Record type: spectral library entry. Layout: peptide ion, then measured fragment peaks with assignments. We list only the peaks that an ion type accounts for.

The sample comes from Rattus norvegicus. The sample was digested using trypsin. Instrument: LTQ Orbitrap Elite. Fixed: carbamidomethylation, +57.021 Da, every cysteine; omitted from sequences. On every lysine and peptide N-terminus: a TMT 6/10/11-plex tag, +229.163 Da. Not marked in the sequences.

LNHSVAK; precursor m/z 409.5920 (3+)
110.07 | 999 [imm H]
230.17 | 395 [whole tag]
289.17 | 83 [b3-NH3^2]
297.68 | 233 [b3^2]
315.26 | 42 [a1]
332.19 | 172 [b4-H2O^2]
341.20 | 85 [b4^2]
343.25 | 142 [b1]
376.28 | 389 [y1]
429.30 | 52 [a2]
447.31 | 502 [y2]
457.30 | 613 [b2]
546.38 | 191 [y3]
566.36 | 45 [a3]
594.36 | 43 [b3]
633.41 | 97 [y4]
Match confidence: secure, 99%

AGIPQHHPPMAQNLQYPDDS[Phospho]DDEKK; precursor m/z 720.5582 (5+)
101.07 | 224 [imm Q]
110.07 | 212 [imm H]
136.08 | 430 [imm Y]
185.09 | 53 [PD-CO internal]
200.10 | 47 [AQ internal]
200.14 | 64 [NL-CO internal]
213.09 | 55 [PD internal]
228.13 | 53 [NL internal]
230.17 | 299 [whole tag]
242.15 | 44 [LQ internal]
326.15 | 51 [PPM internal]
358.23 | 68 [b2]
367.27 | 49 [y2^2]
376.28 | 201 [y1]
397.19 | 117 [PPMA internal]
417.25 | 56 [b6^2]
431.79 | 190 [y3^2]
432.57 | 72 [b10^3]
443.32 | 74 [a3]
456.25 | 51 [b11^3]
471.31 | 318 [b3]
485.77 | 211 [b7^2]
489.31 | 190 [y4^2]
498.93 | 109 [b12^3]
499.27 | 118 [b12^3 isotope]
525.25 | 108 [PPMAQ internal]
529.58 | 260 [y9^3]
534.30 | 104 [b8^2]
536.95 | 191 [b13^3]
546.82 | 106 [y5^2]
574.64 | 80 [b14^3]
581.33 | 105 [y6-H3PO4^2]
630.32 | 63 [y6^2]
638.84 | 312 [y7-H3PO4^2]
648.35 | 198 [b10^2]
683.87 | 275 [b11^2]
696.43 | 121 [b5]
744.88 | 999 [y9-H3PO4^2]
747.90 | 421 [b12^2]
793.87 | 392 [y9^2]
796.41 | 58 [b13-NH3^2]
804.92 | 580 [b13^2]
805.49 | 58 [a6]
826.41 | 215 [y10-H3PO4^2]
833.48 | 231 [b6]
861.46 | 200 [b14^2]
875.41 | 71 [y10^2]
925.49 | 115 [b15^2]
930.92 | 47 [y11-NH3^2]
942.55 | 80 [a7]
970.54 | 416 [b7]
Match confidence: secure, 99%

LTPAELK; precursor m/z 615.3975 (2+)
102.06 | 32 [imm E]
230.17 | 999 [whole tag]
298.14 | 57 [PAE internal]
315.26 | 367 [a1]
343.25 | 513 [b1]
376.28 | 411 [y1]
399.19 | 31 [TPAE internal]
416.31 | 97 [a2]
426.29 | 27 [b2-H2O]
444.30 | 452 [b2]
489.36 | 215 [y2]
606.39 | 44 [prec-H2O^2]
612.39 | 44 [b4]
618.40 | 99 [y3]
689.44 | 65 [y4]
713.44 | 28 [a5]
741.44 | 148 [b5]
786.49 | 522 [y5]
854.52 | 58 [b6]
887.54 | 232 [y6]
Match confidence: secure, 99%

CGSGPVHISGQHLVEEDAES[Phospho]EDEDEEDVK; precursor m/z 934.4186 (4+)
102.05 | 136 [imm E]
110.07 | 497 [imm H]
217.08 | 88 [ED-CO internal]
223.16 | 38 [HI-CO internal]
227.07 | 67 [ED-H2O internal]
230.17 | 270 [whole tag]
245.08 | 198 [ED internal]
251.15 | 47 [HI internal]
356.11 | 92 [EED-H2O internal]
360.10 | 44 [DED internal]
374.12 | 84 [EED internal]
376.28 | 999 [y1]
390.20 | 34 [b1]
410.18 | 36 [SGQH internal]
462.73 | 481 [b7^2]
475.34 | 721 [y2]
482.91 | 110 [b12^3]
519.27 | 130 [b8^2]
520.60 | 42 [b13^3]
520.94 | 56 [b13^3 isotope]
534.26 | 41 [b3]
562.79 | 88 [b9^2]
590.37 | 710 [y3]
591.27 | 180 [b4]
596.64 | 60 [b15^3]
655.33 | 258 [b11^2]
678.00 | 182 [b17^3]
701.40 | 92 [y4-H2O]
701.68 | 52 [b18^3]
714.86 | 42 [b12-H2O^2]
715.35 | 48 [b12-NH3^2]
719.41 | 554 [y4]
723.86 | 508 [b12^2]
759.40 | 122 [a6]
780.40 | 308 [b13^2]
787.40 | 490 [b6]
829.94 | 286 [b14^2]
830.44 | 325 [y5-H2O]
848.46 | 291 [y5]
894.46 | 172 [b15^2]
924.46 | 176 [b7]
945.47 | 57 [y6-H2O]
958.98 | 113 [b16^2]
963.48 | 338 [y6]
1007.48 | 50 [b17-H2O^2]
1016.49 | 352 [b17^2]
1037.54 | 103 [b8]
1052.01 | 155 [b18^2]
1074.51 | 70 [y7-H2O]
1092.53 | 84 [y7]
1116.53 | 60 [b19^2]
1124.58 | 39 [b9]
1151.04 | 43 [b20-H3PO4^2]
1207.56 | 97 [y8]
1309.65 | 75 [b11]
Match confidence: secure, 99%